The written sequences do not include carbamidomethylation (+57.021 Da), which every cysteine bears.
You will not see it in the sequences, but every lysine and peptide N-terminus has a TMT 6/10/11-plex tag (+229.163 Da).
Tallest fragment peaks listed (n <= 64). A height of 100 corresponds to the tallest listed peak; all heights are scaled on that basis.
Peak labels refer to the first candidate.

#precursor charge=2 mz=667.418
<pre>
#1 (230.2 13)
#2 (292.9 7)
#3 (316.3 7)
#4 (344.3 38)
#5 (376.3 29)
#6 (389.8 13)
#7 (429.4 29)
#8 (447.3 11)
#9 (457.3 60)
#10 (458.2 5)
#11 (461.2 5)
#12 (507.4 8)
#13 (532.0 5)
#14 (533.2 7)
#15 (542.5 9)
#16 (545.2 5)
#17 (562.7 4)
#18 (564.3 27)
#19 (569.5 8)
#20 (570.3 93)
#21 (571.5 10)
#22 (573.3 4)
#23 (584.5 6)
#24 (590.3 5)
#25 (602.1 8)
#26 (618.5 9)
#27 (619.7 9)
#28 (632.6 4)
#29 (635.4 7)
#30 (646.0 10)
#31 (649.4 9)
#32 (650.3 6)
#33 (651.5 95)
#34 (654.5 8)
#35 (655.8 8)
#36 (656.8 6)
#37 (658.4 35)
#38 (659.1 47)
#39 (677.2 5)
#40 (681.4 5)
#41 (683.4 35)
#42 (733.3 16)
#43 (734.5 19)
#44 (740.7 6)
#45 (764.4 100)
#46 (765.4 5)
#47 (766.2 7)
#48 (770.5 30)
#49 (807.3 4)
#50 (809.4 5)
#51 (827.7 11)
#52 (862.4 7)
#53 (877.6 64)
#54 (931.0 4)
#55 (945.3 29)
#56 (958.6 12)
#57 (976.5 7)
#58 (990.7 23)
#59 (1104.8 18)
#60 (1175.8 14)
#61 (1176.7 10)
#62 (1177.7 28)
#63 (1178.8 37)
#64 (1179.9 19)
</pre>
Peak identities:
- y1+ +K, 376.3
- y2+ +M, 507.4
- y3+ +G, 564.3
- y4+ +S, 651.5
- y5+ +L, 764.4
- y6+ +I, 877.6
- y7+ +L, 990.7
- b1+ +N, 344.3
- b2+ +L, 457.3
- b3+ +I, 570.3
- b4+ +L, 683.4
- b5+ +S, 770.5
- b6+ +G, 827.7
- b7+ +M, 958.6
- b6-H2O+, 809.4
- a1+, 316.3
- a2+, 429.4
- a3+, 542.5
- precursor-H2O++, 658.4
- b2+ iso1, 458.2
- b3+ iso1, 571.5
- y5+ iso1, 765.4
Suggested sequence: NLILSGMK (prob. 99%)
Modified residues: only the fixed ones; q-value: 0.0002; Organism: Paratrimastix pyriformis; Neutral mass: 1332.821 Da

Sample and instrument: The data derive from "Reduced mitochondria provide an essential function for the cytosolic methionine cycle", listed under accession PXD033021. Biological source: Paratrimastix pyriformis. Conditions of this sample: material: cells; tmt channels: differential centrifugation subcellular fractions (LOPIT). The enzyme used for digestion was trypsin. Instrument: Orbitrap Fusion (fragmentation by CID). The fragment scans are low resolution (about ±0.5 m/z).